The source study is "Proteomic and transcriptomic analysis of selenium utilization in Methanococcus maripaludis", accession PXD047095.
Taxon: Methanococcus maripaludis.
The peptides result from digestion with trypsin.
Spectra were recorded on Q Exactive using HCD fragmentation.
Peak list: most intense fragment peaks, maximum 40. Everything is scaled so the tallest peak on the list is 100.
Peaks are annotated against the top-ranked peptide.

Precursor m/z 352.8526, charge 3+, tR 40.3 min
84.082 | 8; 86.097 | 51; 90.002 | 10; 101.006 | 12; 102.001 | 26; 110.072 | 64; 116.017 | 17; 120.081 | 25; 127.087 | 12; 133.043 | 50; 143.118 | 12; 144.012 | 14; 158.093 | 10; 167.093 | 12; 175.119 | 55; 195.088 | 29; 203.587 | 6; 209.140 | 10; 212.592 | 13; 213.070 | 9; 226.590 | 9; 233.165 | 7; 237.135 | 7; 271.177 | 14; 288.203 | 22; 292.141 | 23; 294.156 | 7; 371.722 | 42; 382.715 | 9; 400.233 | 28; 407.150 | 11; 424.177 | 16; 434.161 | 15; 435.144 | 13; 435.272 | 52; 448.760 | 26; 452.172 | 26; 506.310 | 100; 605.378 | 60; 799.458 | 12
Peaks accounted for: {"86.097": "imm. L/I", "110.072": "imm. H", "120.081": "imm. F", "133.043": "a1", "158.093": "y1-NH3", "167.093": "int(GH-CO)", "175.119": "y1", "195.088": "int(GH)", "209.140": "int(HV-CO)", "226.590": "b4^2+", "237.135": "int(HV)", "271.177": "y2-NH3", "288.203": "y2", "292.141": "int(PGH)", "294.156": "int(GHV)", "371.722": "y6^2+", "400.233": "y7^2+", "424.177": "a4", "434.161": "b4-H2O", "435.272": "y3", "448.760": "y8^2+", "452.172": "b4", "506.310": "y4", "605.378": "y5", "799.458": "y7"}
ID: C[+57.0215]PGHVAFLR
Assignment confidence: 99%
Modifications: carbamidomethylation on C1 | Backbone bonds with an ion: 8 of 8 | Precursor neutral mass: 1055.536 Da | Order taken from the database: none